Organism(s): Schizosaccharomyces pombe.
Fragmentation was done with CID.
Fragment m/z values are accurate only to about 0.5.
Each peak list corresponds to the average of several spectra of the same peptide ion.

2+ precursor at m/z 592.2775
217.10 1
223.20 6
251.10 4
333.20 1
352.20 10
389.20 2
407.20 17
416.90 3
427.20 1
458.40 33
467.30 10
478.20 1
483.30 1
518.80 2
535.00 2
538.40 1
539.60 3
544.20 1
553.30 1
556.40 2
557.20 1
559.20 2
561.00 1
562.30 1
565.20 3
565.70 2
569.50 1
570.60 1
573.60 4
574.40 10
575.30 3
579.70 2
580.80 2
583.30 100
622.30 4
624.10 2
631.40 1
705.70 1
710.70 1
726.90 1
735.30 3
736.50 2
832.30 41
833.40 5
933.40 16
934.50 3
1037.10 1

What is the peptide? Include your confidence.
- SYTPLSSDADK (confidence 0.99)

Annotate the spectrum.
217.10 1 none
223.20 6 a2
251.10 4 b2
333.20 1 none
352.20 10 b3
389.20 2 none
407.20 17 none
416.90 3 y8²⁺
427.20 1 none
458.40 33 y9-H2O²⁺
467.30 10 y9²⁺
478.20 1 none
483.30 1 none
518.80 2 none
535.00 2 none
538.40 1 none
539.60 3 none
544.20 1 none
553.30 1 none
556.40 2 none
557.20 1 none
559.20 2 none
561.00 1 none
562.30 1 none
565.20 3 none
565.70 2 none
569.50 1 none
570.60 1 none
573.60 4 none
574.40 10 none
575.30 3 none
579.70 2 none
580.80 2 none
583.30 100 parent-H2O²⁺
622.30 4 y6
624.10 2 none
631.40 1 none
705.70 1 none
710.70 1 none
726.90 1 none
735.30 3 y7
736.50 2 none
832.30 41 y8
833.40 5 none
933.40 16 y9
934.50 3 y9 13C
1037.10 1 none

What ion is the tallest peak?
m/z 583.30 is labelled parent-H2O²⁺, which refers to the whole peptide after loss of water.